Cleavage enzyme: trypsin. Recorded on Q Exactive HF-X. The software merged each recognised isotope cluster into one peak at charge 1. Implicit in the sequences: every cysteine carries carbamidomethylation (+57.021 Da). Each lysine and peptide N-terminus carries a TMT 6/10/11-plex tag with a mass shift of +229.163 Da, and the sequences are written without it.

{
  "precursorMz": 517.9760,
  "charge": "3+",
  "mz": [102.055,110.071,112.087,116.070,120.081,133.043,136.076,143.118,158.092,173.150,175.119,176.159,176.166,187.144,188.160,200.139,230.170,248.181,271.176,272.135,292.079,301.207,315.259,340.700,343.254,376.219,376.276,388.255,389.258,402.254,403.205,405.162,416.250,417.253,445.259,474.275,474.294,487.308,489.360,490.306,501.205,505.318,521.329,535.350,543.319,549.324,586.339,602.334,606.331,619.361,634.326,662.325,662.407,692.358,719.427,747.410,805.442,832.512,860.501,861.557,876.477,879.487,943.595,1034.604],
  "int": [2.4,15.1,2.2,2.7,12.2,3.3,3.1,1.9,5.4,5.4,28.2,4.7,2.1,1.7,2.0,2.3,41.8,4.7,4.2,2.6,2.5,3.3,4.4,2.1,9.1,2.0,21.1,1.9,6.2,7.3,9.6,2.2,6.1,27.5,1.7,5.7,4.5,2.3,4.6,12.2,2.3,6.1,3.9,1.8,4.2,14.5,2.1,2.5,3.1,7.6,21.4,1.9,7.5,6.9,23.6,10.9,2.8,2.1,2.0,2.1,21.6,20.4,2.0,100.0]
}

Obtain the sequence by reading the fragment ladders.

With m/z 517.9760 and charge 3+, the precursor has a neutral mass of 1550.906 Da.

Beginning at water plus a proton (19.018), read the y ions from the C-terminus:
y1 376.276: +357.258 = K(+229.16)
y2 505.318: +129.042 = E
y3 619.361: +114.043 = N
Remainder from the last y ion to MH+: 932.55 = a gap (residues unknown)

Stepping through the b ions from the N-terminus, beginning from a proton (1.007):
b1 301.207: +300.200 = A with the terminal +229.16
b2 402.254: +101.047 = T
b3 549.324: +147.070 = F
b4 662.407: +113.083 = L/I
b5 719.427: +57.020 = G
b6 832.512: +113.085 = L/I

The complement of y 619.361 lies 101.05 from b 832.512: T

Matched to ATFLGLTNEK, 1550.907 Da calc. The ladders do not distinguish L from I.

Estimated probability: 99%
Ions assigned:
102.055: Imm-E
120.081: Imm-F
230.170: whole tag
301.207: b1
376.276: y1
402.254: b2
417.253: y5++
487.308: y2-H2O
505.318: y2
521.329: a3
549.324: b3
602.334: y3-NH3
619.361: y3
662.407: b4
719.427: b5
832.512: b6